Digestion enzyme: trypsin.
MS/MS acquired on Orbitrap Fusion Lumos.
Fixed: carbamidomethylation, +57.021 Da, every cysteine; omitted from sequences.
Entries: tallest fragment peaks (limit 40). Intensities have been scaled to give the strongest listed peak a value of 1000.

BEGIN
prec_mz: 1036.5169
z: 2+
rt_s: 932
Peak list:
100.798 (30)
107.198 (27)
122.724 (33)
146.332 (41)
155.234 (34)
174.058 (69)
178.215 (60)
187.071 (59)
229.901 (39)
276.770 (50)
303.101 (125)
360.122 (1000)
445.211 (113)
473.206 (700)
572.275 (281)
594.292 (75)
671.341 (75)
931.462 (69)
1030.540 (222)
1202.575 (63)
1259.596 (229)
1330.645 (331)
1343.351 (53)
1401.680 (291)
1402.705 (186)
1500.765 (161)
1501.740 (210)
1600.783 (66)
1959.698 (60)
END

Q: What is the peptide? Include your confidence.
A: (ac)-MEGLVVAAGGDVSLHNFSAR
Conf.: 0.99

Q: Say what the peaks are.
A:
360.122,b3+
473.206,b4+
1330.645,y13+
1401.680,y14+
572.275,b5+
1259.596,y12+
1030.540,y9+
1500.765,y15+
303.101,b2+
445.211,a4+
594.292,y5+
671.341,b6+
174.058,b1+
931.462,y8+
1202.575,y11+
187.071,internal EG